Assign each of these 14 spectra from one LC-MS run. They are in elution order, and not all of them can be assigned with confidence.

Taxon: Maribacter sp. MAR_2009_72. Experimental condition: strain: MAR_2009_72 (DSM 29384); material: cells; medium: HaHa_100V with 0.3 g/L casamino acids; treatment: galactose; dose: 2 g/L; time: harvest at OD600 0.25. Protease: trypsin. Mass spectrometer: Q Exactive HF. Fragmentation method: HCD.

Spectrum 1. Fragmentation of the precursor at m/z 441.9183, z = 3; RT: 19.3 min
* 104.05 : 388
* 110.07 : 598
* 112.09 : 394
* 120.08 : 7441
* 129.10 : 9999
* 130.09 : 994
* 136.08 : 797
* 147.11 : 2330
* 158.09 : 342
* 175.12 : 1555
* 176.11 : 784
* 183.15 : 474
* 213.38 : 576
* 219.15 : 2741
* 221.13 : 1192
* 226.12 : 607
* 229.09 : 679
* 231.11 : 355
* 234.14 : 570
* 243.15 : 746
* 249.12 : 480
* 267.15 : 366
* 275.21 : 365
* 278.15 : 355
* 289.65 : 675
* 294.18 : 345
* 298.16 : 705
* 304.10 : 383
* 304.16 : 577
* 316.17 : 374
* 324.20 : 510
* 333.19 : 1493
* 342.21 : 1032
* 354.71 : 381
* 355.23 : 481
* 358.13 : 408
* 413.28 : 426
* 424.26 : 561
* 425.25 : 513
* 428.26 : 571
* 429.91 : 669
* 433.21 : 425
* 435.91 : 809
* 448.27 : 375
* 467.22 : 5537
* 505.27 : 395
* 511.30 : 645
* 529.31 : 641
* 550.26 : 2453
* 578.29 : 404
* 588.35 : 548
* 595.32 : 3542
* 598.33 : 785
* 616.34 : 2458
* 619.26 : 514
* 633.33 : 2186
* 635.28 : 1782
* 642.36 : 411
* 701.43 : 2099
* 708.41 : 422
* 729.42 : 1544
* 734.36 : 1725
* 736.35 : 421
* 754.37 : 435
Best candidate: RLTGTSLKYQ(+0.98)R (secure)
Annotated peaks: 112.09 is R-NH3 immonium, 136.08 is Y immonium, 158.09 is y1-NH3, 175.12 is y1, 289.65 is y4-NH3++, 298.16 is y4++, 304.16 is y2, 354.71 is y5++, 428.26 is b4, 435.91 is prec-H2O+++, 467.22 is y3, 511.30 is b5-H2O, 529.31 is b5, 578.29 is y4-NH3, 588.35 is a6, 595.32 is y4, 598.33 is b6-H2O, 616.34 is b6, 701.43 is a7, 708.41 is y5, 729.42 is b7

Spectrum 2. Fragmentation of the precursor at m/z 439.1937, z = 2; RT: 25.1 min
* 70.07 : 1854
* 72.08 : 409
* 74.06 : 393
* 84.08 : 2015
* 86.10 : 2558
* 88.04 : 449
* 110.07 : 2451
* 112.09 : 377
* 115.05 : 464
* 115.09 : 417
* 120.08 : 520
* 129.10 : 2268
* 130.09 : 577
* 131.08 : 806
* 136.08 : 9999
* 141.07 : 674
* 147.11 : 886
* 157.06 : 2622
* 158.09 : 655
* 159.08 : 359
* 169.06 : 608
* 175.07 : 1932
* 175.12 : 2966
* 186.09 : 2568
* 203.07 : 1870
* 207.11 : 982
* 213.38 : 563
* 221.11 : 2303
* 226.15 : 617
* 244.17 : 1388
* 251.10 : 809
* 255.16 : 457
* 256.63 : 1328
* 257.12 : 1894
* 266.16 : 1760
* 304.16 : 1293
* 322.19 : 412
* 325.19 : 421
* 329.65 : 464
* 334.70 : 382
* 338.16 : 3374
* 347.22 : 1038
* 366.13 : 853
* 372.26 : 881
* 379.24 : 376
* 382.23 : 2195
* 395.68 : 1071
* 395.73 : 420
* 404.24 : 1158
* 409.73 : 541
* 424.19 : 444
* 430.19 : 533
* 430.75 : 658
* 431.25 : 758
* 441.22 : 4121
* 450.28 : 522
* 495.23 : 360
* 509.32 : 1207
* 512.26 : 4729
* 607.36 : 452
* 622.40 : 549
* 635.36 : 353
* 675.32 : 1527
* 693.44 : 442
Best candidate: SDYAHER (secure)
Annotated peaks: 88.04 is D immonium, 110.07 is H immonium, 112.09 is R-NH3 immonium, 136.08 is Y immonium, 158.09 is y1-NH3, 175.07 is a2, 175.12 is y1, 203.07 is b2, 256.63 is y4++, 304.16 is y2, 329.65 is y5-NH3++, 338.16 is y5++, 366.13 is b3, 395.68 is y6++, 424.19 is y3-NH3, 430.19 is prec-H2O++, 441.22 is y3, 495.23 is y4-NH3, 512.26 is y4, 675.32 is y5

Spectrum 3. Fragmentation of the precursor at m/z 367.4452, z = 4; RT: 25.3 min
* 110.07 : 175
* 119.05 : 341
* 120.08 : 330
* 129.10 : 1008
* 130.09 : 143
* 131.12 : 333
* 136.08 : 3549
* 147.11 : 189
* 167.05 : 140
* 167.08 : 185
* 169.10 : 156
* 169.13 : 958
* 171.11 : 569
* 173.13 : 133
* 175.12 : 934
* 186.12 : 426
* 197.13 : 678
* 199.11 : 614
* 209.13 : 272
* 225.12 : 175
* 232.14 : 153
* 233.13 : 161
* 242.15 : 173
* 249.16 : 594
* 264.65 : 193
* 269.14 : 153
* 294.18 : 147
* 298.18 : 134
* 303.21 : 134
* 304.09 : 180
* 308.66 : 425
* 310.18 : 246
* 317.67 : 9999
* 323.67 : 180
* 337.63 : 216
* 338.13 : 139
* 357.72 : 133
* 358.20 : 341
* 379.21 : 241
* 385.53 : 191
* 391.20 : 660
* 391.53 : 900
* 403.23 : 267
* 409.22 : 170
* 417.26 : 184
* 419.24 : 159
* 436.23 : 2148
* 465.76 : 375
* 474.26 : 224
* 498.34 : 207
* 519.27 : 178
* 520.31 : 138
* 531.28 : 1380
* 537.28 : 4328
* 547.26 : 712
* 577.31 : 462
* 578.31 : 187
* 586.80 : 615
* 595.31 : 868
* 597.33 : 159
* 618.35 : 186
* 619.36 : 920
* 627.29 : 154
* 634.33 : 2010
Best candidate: YLQMIRDENKR at M+1 (probable)
Annotated peaks: 136.08 is Y immonium, 175.12 is y1, 209.13 is y3++, 249.16 is a2, 264.65 is y4-H2O++, 303.21 is y2, 409.22 is y6++, 417.26 is y3, 465.76 is y7++, 531.28 is y8++, 586.80 is y9-NH3++, 595.31 is y9++

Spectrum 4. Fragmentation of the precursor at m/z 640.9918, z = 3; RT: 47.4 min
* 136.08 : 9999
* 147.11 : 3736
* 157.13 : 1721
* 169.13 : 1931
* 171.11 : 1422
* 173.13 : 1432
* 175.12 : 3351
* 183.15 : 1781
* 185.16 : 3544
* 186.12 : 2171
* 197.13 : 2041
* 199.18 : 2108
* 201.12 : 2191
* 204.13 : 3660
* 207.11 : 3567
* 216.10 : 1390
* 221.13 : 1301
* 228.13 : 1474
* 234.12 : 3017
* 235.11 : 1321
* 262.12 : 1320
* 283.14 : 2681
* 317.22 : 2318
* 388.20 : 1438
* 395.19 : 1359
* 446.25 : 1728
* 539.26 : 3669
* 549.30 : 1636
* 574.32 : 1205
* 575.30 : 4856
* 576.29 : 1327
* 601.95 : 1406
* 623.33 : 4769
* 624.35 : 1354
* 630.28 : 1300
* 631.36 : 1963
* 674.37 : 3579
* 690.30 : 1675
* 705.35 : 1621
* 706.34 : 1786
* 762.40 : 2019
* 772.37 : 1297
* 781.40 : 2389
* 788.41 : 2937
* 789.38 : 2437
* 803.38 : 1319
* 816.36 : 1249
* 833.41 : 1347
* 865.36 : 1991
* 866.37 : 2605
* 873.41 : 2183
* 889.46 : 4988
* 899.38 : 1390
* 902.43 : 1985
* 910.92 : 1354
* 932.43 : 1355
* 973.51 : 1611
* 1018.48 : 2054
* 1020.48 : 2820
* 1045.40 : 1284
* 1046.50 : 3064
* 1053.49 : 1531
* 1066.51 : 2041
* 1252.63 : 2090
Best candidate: VPYKEGDIETNVEELGK at M+1 (secure)
Annotated peaks: 136.08 is Y immonium, 147.11 is y1, 169.13 is a2, 186.12 is y2-H2O, 197.13 is b2, 204.13 is y2, 317.22 is y3, 395.19 is b7++, 446.25 is y4, 575.30 is y5, 674.37 is y6, 772.37 is y14-NH3++, 788.41 is y7, 789.38 is b7, 889.46 is y8, 902.43 is y16-NH3++

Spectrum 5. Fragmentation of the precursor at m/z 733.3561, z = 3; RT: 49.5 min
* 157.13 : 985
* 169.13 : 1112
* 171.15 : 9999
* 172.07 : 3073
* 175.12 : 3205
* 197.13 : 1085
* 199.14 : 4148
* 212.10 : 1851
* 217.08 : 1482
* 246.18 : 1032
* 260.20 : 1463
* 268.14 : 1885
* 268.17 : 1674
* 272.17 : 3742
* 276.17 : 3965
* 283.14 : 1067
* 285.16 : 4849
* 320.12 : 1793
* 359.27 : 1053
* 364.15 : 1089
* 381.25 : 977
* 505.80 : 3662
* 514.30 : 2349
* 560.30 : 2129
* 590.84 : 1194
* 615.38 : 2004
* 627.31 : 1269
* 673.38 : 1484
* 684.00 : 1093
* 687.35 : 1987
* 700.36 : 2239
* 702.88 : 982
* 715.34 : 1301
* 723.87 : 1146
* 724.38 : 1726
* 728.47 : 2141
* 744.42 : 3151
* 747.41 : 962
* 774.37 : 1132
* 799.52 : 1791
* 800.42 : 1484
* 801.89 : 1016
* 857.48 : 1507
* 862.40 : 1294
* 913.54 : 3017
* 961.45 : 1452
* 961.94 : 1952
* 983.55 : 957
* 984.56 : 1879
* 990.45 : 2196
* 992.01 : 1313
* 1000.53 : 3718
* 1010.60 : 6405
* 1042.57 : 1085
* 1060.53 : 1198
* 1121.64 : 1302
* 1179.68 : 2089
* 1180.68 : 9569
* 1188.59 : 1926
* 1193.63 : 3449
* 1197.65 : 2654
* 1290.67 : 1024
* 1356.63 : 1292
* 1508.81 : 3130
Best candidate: FKDGFFVNDENHQMEVIK at M+1 (favoured)
Annotated peaks: 260.20 is y2, 276.17 is b2, 359.27 is y3, 684.00 is y17+++, 747.41 is y6, 801.89 is y13++, 961.45 is y16++, 961.94 is y16++ M+1, 1356.63 is y11

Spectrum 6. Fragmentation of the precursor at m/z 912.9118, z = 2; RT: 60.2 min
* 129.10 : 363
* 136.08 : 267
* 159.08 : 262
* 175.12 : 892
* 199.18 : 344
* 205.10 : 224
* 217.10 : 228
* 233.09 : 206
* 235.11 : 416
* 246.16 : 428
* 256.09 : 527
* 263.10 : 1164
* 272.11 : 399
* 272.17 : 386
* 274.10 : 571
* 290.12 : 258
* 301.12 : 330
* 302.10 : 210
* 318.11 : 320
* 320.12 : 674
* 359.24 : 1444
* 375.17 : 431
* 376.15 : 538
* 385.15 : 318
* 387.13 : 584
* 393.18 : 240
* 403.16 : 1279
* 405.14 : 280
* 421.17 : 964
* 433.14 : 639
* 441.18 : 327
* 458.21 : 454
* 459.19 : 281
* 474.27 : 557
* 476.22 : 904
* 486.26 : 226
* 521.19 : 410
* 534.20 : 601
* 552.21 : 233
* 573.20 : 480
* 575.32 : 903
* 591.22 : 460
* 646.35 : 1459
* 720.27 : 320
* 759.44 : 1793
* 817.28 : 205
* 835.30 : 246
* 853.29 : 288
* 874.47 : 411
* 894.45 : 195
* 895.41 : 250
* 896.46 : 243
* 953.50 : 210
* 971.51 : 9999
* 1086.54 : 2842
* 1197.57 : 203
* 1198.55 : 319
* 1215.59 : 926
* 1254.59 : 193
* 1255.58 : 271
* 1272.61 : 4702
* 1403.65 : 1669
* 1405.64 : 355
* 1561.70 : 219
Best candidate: FDGTMGEDPDLATDLAR at M+1 (secure)
Annotated peaks: 159.08 is int. GT, 175.12 is y1, 205.10 is int. TM-CO, 233.09 is int. TM, 235.11 is a2, 246.16 is y2, 256.09 is int. DGT-H2O, 263.10 is b2, 272.11 is int. GTM-H2O, 274.10 is int. DGT, 290.12 is int. GTM, 302.10 is int. GED, 318.11 is int. MGE, 320.12 is b3, 359.24 is y3, 393.18 is a4, 403.16 is b4-H2O, 405.14 is int. DGTM, 421.17 is b4, 433.14 is int. MGED, 474.27 is y4, 486.26 is y9++, 534.20 is b5-H2O, 552.21 is b5, 575.32 is y5, 591.22 is b6-H2O, 646.35 is y6, 720.27 is b7-H2O, 759.44 is y7, 835.30 is b8-H2O, 874.47 is y8, 953.50 is y9-H2O, 971.51 is y9, 1086.54 is y10, 1197.57 is y11-H2O, 1198.55 is y11-NH3, 1215.59 is y11, 1254.59 is y12-H2O, 1255.58 is y12-NH3, 1272.61 is y12, 1403.65 is y13, 1561.70 is y15

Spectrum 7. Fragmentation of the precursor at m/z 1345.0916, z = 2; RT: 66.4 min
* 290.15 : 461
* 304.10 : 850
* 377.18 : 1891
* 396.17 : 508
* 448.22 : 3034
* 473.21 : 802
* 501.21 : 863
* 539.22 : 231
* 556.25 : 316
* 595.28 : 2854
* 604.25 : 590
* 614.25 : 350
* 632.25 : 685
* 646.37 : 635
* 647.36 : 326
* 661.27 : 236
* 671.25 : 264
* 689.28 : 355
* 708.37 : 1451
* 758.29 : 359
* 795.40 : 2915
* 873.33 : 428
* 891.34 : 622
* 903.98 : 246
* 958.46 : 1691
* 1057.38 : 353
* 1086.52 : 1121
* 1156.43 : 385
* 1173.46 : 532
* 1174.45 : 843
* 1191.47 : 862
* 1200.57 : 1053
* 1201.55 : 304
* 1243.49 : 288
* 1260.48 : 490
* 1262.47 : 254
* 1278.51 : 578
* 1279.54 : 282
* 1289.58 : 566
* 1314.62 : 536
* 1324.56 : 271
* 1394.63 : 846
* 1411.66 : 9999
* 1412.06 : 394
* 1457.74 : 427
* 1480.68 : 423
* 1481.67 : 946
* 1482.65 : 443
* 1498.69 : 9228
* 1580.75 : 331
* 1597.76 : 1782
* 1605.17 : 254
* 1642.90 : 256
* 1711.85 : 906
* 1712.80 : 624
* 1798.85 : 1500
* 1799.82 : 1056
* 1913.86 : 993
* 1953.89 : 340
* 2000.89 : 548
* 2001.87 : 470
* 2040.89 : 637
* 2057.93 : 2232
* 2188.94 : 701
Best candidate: GGWGE(+14.02)MGSDSNVSPNNQYSLFASDR (probable)
Annotated peaks: 290.15 is y2, 377.18 is y3, 448.22 is y4, 473.21 is a5, 501.21 is b5, 595.28 is y5, 604.25 is a6, 614.25 is b6-H2O, 632.25 is b6, 671.25 is b7-H2O, 689.28 is b7, 708.37 is y6, 758.29 is b8-H2O, 795.40 is y7, 873.33 is b9-H2O, 891.34 is b9, 958.46 is y8, 1086.52 is y9, 1173.46 is b12-H2O, 1174.45 is b12-NH3, 1191.47 is b12, 1200.57 is y10, 1260.48 is b13-H2O, 1278.51 is b13, 1279.54 is y23-NH3++, 1314.62 is y11, 1394.63 is y12-NH3, 1411.66 is y12, 1480.68 is y13-H2O, 1481.67 is y13-NH3, 1498.69 is y13, 1580.75 is y14-NH3, 1597.76 is y14, 1798.85 is y16, 1913.86 is y17, 2000.89 is y18, 2040.89 is y19-NH3, 2057.93 is y19, 2188.94 is y20

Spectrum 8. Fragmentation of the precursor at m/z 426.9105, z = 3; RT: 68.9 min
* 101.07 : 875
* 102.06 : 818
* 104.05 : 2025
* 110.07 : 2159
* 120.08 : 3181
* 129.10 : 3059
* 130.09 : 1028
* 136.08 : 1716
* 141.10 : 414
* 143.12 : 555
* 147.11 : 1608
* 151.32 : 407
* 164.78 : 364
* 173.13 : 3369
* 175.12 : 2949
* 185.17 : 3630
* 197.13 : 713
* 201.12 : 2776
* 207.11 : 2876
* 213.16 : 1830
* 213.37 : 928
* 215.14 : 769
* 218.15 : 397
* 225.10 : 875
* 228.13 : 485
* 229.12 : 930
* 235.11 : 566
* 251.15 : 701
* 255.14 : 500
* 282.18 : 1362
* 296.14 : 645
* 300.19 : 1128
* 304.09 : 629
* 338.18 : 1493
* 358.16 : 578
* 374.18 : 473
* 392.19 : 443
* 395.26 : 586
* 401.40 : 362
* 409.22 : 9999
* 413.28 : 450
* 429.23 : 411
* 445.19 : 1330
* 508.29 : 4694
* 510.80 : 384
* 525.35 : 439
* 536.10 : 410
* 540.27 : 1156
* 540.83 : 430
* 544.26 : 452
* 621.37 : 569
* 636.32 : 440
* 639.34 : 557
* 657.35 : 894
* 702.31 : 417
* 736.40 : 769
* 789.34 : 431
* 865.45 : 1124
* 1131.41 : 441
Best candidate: IVSIEDLVAYR at M+1 (secure)
Annotated peaks: 102.06 is E immonium, 136.08 is Y immonium, 173.13 is int. SI-CO, 175.12 is y1, 185.17 is a2, 201.12 is int. SI, 207.11 is int. AY-CO, 213.16 is b2, 229.12 is int. DL, 235.11 is int. AY, 282.18 is b3-H2O, 300.19 is b3, 338.18 is y2, 358.16 is int. IED, 392.19 is y3-NH3, 395.26 is b4-H2O, 409.22 is y3, 413.28 is b4, 429.23 is int. VSIE, 445.19 is int. SIED, 508.29 is y4, 621.37 is y5, 639.34 is b6-H2O, 657.35 is b6, 736.40 is y6, 865.45 is y7

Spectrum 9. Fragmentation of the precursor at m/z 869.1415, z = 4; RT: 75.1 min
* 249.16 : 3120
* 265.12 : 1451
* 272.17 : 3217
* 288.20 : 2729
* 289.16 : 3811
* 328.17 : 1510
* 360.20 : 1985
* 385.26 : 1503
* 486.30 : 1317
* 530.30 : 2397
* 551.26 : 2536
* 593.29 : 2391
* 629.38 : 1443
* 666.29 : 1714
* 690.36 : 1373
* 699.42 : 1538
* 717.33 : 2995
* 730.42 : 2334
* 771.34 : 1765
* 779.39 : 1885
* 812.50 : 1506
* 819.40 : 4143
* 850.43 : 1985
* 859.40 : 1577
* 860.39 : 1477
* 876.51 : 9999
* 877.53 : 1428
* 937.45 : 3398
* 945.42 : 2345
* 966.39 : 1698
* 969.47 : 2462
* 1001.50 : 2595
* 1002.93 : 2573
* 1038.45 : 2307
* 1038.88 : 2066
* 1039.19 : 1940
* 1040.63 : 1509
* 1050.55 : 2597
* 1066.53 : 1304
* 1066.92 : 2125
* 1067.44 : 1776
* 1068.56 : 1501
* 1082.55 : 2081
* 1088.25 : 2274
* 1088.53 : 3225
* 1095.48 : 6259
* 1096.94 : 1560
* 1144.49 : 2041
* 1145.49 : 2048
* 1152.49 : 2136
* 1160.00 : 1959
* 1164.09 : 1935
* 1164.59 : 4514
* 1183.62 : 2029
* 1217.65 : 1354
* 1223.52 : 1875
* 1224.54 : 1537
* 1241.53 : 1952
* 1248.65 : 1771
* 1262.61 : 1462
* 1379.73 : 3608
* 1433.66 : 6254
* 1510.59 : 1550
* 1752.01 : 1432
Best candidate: VLMTLDESTYEGGAN(+0.98)GDFHPIAWYHDFDGGR at M+2 (probable)
Annotated peaks: 289.16 is y3, 551.26 is y5, 666.29 is y6, 717.33 is y12++, 859.40 is y14++, 945.42 is y16++, 966.39 is y8, 1002.93 is y17++, 1038.45 is y18++, 1095.48 is y20++, 1152.49 is y9, 1160.00 is y21++, 1223.52 is y10, 1241.53 is y22++, 1433.66 is y12

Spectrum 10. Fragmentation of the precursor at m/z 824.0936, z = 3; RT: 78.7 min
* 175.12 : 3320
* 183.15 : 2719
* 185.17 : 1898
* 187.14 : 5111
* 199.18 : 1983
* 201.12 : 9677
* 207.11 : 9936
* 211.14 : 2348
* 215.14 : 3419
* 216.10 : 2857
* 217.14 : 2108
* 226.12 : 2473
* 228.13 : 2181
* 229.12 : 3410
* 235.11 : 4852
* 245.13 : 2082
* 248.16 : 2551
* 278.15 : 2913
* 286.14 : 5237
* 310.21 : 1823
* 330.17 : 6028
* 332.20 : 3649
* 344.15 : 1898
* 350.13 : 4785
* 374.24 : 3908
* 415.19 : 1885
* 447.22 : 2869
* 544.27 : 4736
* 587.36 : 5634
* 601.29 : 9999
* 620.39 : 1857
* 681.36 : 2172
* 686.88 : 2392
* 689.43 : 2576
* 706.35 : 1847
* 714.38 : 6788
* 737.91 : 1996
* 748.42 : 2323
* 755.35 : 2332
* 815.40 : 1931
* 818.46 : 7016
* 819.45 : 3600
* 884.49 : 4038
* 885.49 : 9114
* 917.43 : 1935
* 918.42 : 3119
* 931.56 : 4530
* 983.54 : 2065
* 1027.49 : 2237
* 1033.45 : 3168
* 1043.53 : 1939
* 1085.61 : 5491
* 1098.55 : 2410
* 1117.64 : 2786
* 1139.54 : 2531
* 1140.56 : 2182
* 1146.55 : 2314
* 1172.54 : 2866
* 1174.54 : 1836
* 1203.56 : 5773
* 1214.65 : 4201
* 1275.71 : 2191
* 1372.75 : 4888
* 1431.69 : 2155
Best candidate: GASQAYGLTFTPGTWIESIQITK at M+1 (probable)
Annotated peaks: 216.10 is b3, 248.16 is y2, 344.15 is b4, 415.19 is b5, 686.88 is y12++, 689.43 is y6, 818.46 is y7, 931.56 is y8, 1117.64 is y9, 1275.71 is y11, 1372.75 is y12

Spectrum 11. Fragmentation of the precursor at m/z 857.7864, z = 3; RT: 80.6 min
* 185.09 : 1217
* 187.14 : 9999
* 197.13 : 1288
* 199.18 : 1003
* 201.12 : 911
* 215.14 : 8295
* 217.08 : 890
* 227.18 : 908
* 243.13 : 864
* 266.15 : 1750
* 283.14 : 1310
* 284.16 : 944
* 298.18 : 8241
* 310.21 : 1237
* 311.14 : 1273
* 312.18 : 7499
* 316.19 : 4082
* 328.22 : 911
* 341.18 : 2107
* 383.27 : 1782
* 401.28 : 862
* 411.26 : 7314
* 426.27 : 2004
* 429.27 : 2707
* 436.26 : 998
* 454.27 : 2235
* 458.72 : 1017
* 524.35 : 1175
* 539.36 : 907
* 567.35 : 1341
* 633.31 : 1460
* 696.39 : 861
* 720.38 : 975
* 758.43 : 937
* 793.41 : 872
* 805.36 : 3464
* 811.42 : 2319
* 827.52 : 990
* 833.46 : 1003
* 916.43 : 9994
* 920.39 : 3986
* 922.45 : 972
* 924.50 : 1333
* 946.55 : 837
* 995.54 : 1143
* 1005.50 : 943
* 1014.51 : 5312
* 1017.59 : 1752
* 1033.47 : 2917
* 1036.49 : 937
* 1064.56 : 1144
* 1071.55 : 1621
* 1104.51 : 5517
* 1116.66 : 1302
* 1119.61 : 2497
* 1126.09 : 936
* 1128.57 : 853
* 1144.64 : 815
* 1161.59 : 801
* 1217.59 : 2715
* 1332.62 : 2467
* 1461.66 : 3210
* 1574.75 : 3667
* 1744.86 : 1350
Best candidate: TLTIIPSVGILEDIAIDTYNDHR at M+2 (secure)
Annotated peaks: 185.09 is int. PS, 187.14 is a2, 197.13 is b2-H2O, 199.18 is int. II-CO, 215.14 is b2, 217.08 is int. DT, 227.18 is int. II, 243.13 is int. LE, 266.15 is int. PSV-H2O, 284.16 is int. PSV, 298.18 is b3-H2O, 310.21 is int. LTI-H2O, 312.18 is y2, 316.19 is b3, 328.22 is int. LTI, 341.18 is int. PSVG, 383.27 is int. VGIL, 401.28 is a4, 411.26 is b4-H2O, 429.27 is b4, 454.27 is int. PSVGI, 524.35 is b5-H2O, 567.35 is int. PSVGIL, 805.36 is y6, 920.39 is y7, 1005.50 is y18-H2O++, 1014.51 is y18++, 1033.47 is y8, 1104.51 is y9, 1217.59 is y10, 1332.62 is y11, 1461.66 is y12, 1574.75 is y13, 1744.86 is y15

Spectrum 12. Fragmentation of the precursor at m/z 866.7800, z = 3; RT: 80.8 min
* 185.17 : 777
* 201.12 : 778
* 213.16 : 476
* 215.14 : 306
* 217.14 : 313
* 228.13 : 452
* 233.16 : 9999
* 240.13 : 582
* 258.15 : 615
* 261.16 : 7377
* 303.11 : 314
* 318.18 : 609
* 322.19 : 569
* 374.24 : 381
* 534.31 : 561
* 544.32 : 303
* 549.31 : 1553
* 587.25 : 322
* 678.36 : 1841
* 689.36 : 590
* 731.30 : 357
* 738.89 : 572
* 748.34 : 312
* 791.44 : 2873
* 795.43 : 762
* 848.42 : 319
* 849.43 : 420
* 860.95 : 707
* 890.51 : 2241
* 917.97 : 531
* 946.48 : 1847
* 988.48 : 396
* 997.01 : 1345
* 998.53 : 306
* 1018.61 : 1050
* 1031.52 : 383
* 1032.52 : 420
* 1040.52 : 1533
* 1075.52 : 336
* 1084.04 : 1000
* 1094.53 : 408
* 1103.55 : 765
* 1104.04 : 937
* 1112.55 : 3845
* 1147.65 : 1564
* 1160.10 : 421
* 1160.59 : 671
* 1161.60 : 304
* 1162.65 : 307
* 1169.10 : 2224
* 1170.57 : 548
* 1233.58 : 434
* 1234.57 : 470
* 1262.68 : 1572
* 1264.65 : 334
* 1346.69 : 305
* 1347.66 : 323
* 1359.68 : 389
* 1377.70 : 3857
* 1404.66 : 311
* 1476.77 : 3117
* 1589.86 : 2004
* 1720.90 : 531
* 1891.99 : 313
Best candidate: LFLGSSTGNMLVDDEKVIENIFR at M+1 (secure)
Annotated peaks: 185.17 is int. LV-CO, 213.16 is int. LV, 228.13 is int. NI, 233.16 is a2, 240.13 is int. EK-H2O, 258.15 is int. EK, 261.16 is b2, 303.11 is int. GNM, 318.18 is int. FLG, 322.19 is y2, 374.24 is b3, 549.31 is y4, 678.36 is y5, 689.36 is y11++, 738.89 is y12++, 791.44 is y6, 795.43 is y13++, 860.95 is y14++, 890.51 is y7, 917.97 is y15++, 946.48 is y16++, 997.01 is y17++, 1018.61 is y8, 1031.52 is y18-H2O++, 1040.52 is y18++, 1075.52 is y19-NH3++, 1084.04 is y19++, 1103.55 is b11-H2O, 1104.04 is y20-NH3++, 1112.55 is y20++, 1147.65 is y9, 1160.59 is y21-NH3++, 1169.10 is y21++, 1262.68 is y10, 1359.68 is y11-H2O, 1377.70 is y11, 1476.77 is y12, 1589.86 is y13, 1720.90 is y14

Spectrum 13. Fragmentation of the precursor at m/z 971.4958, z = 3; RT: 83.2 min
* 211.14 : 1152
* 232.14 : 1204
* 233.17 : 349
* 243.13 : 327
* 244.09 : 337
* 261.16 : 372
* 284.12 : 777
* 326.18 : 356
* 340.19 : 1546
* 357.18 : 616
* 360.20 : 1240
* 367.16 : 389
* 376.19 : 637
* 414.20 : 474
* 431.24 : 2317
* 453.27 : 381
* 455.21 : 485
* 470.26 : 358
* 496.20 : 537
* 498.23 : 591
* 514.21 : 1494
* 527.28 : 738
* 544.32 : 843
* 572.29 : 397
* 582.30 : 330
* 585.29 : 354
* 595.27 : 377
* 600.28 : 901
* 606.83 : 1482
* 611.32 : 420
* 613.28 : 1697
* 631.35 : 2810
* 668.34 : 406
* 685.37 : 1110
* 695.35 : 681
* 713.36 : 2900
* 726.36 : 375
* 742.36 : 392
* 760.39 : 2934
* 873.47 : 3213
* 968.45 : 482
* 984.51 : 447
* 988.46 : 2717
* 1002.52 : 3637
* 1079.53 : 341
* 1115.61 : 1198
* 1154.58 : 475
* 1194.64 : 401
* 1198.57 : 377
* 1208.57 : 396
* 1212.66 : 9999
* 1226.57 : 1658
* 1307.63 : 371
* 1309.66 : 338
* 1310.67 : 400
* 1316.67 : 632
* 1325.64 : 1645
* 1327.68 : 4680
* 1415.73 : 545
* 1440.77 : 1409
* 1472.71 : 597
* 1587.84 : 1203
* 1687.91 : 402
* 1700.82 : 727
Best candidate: VGWNGAIPADNEVFLDPIELESLAQGR at M+2 (favoured); or VGWN(+0.98)GAIPADNEVFLDPIELESLAQGR at M+1 (outside chance); or VGWNGAIPADN(+0.98)EVFLDPIELESLAQGR at M+1 (outside chance)
Annotated peaks, taking the likeliest candidate: 211.14 is int. IP, 232.14 is y2, 233.17 is int. FL-CO, 243.13 is int. IE, 261.16 is int. FL, 284.12 is int. PAD, 340.19 is int. PIE, 360.20 is y3, 376.19 is int. EVF, 431.24 is y4, 453.27 is int. PIEL, 455.21 is int. DPIE, 544.32 is y5, 606.83 is y11++, 631.35 is y6, 760.39 is y7, 873.47 is y8, 984.51 is y9-H2O, 1002.52 is y9, 1115.61 is y10, 1194.64 is y11-H2O, 1212.66 is y11, 1309.66 is y12-H2O, 1310.67 is y12-NH3, 1327.68 is y12, 1440.77 is y13, 1587.84 is y14

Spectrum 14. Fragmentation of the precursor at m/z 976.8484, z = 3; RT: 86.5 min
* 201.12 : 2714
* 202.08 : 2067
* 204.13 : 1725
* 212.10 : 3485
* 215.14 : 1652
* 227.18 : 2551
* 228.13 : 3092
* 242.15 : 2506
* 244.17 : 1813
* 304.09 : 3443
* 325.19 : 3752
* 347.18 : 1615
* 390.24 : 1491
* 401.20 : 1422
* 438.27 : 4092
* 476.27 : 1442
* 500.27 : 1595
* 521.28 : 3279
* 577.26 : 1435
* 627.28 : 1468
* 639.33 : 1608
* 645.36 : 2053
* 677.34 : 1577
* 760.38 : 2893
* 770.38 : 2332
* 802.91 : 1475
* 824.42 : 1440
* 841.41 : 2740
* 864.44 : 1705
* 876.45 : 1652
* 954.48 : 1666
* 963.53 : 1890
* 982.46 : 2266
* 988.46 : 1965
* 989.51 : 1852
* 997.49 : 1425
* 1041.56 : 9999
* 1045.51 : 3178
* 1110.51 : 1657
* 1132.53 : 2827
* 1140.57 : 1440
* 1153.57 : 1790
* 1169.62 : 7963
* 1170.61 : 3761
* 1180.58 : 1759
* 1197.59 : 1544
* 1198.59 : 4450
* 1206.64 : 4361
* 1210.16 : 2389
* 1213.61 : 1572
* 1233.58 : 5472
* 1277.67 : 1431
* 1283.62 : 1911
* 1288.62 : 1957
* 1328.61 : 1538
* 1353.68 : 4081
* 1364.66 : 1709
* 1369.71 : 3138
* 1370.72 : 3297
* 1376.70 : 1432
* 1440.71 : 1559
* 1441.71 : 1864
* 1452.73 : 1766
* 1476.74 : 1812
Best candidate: VTFDNVLLLADGSNVTVGAPAIDGAAVEAK at M+1 (uncertain); or VTFDNVLLLADGSN(+0.98)VTVGAPAIDGAAVEAK (outside chance)
Annotated peaks, taking the likeliest candidate: 201.12 is b2, 228.13 is int. VGA, 242.15 is int. AAV, 325.19 is int. VGAP, 500.27 is y5-NH3, 521.28 is y11++, 577.26 is b5, 645.36 is y7, 760.38 is y8, 1041.56 is y11, 1169.62 is y13